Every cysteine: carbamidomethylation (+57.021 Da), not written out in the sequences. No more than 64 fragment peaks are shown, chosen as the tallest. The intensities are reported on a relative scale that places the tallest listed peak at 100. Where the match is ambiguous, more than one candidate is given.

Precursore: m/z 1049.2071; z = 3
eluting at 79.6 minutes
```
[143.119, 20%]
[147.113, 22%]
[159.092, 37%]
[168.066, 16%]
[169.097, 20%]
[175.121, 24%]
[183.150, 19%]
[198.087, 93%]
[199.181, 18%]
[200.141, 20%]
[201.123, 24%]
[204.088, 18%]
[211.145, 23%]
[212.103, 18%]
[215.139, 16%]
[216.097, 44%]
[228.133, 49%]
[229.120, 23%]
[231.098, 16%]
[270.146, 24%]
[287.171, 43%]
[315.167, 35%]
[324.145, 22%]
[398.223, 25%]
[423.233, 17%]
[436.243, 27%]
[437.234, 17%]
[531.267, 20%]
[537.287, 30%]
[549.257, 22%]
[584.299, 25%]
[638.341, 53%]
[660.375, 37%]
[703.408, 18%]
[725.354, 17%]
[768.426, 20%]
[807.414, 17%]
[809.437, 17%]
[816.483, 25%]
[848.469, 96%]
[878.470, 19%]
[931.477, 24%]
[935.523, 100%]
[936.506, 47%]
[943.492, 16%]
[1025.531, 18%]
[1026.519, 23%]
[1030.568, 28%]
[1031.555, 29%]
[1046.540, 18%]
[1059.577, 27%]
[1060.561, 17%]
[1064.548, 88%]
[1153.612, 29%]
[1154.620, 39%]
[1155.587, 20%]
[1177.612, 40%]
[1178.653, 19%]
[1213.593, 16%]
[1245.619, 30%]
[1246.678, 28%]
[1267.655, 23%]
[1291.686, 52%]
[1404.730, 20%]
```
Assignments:
147.11	y1
159.09	imm(W)
183.15	internal PI-CO
198.09	b3-H2O
200.14	internal LN-CO
211.15	internal PI
215.14	internal IT
216.10	b3
228.13	internal LN
287.17	a4
315.17	b4
324.15	internal HW
436.24	y4
531.27	b6-H2O
537.29	y5
549.26	b6
584.30	internal FLHW
638.34	y6
848.47	y8
935.52	y9
1046.54	y10-H2O
1059.58	b10
1064.55	y10
1177.61	y11
1245.62	b11
1291.69	y12
1404.73	y13
Ranking:
#1 GSAVYAIFLHWPENGVLNLESPITTSTTK [high]
Mods: none
Calculated monoisotopic mass: 3144.6132 Da
Share of listed intensity explained: 56%
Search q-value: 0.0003
Protein: Tissue alpha-L-fucosidase (FUCA1, P04066)
Residues: 392-420
Protein's organism: Homo sapiens
Observed mass: 3144.599 Da

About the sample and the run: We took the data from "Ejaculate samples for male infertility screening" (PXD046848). The sample analysed here came from Homo sapiens. Sample details: material: spermatozoa; clinical group: healthy normozoospermic fertile. The digestion used trypsin. Mass spectrometer: Q Exactive HF.